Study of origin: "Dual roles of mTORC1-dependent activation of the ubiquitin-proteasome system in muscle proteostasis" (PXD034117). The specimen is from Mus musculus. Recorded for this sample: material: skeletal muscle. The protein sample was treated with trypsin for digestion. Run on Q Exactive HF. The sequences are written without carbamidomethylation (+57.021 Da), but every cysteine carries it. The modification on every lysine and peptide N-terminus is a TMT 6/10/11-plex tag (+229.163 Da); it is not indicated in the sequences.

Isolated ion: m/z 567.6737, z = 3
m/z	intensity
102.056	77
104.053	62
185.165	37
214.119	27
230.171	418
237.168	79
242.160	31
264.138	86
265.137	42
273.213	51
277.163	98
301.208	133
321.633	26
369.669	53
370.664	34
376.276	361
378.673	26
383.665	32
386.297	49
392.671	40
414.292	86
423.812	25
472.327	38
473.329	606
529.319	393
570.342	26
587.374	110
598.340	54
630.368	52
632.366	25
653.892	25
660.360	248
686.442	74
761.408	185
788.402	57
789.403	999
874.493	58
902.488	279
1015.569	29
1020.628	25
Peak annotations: 789.403 b5, 473.329 y2, 230.171 whole tag, 529.319 b3, 376.276 y1, 902.488 b6, 660.360 b4, 761.408 a5, 301.208 b1, 587.374 y3, 414.292 b2, 237.168 y2^2, 102.056 E immonium, 686.442 y4, 104.053 M immonium, 874.493 a6, 273.213 a1, 386.297 a2, 1015.569 b7, 214.119 internal-VN, 570.342 y3-NH3, 632.366 a4
Candidates, best first:
- AIDMEIIVNPK: 0.99
Modified residues: only the fixed ones | Formula: C71[13C]8H135N15[15N]2O21S | Precursor mass error: +2.6 ppm | Matched intensity: 85% | Organism: Mus musculus | Neutral mass: 1699.999 Da | Specificity: one end was not made by the enzyme